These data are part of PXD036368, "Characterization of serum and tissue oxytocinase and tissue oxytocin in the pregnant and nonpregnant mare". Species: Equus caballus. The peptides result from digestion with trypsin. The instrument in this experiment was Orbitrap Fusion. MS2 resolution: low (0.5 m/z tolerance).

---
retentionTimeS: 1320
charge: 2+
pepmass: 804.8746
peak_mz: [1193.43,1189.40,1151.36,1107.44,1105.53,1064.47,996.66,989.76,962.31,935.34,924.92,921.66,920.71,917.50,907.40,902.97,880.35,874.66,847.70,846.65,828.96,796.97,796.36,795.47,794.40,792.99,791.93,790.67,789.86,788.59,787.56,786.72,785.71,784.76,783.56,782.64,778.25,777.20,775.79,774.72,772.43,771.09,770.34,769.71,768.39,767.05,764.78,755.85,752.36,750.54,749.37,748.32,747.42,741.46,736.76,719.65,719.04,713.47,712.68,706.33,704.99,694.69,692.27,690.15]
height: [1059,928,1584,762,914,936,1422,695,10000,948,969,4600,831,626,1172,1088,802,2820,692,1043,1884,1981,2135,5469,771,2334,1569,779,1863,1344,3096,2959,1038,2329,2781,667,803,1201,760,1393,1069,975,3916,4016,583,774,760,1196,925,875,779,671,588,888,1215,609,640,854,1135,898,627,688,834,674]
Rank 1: LAC[Carbamidomethyl]LSEEGSEIESGK
Confidence in the match: 99%
PTMs: carbamidomethylation on C3
Elemental formula: C65H109N17O28S
Matched intensity: 12%
Bond coverage: 6 of 14
Protein match: Exosome complex exonuclease RRP44 (DIS3, A0A9L0QZS2)
Neutral mass: 1607.735 Da
Residues whose order the peaks leave open: A2-L4, E7-G8, S9-I11, E12-K15
Peak assignments: y14²⁺ at 748.32; y7 at 749.37; parent-H2O²⁺ at 795.47; y9-H2O at 917.50; y9 at 935.34; y10 at 1064.47; y11 at 1151.36; b11 at 1189.40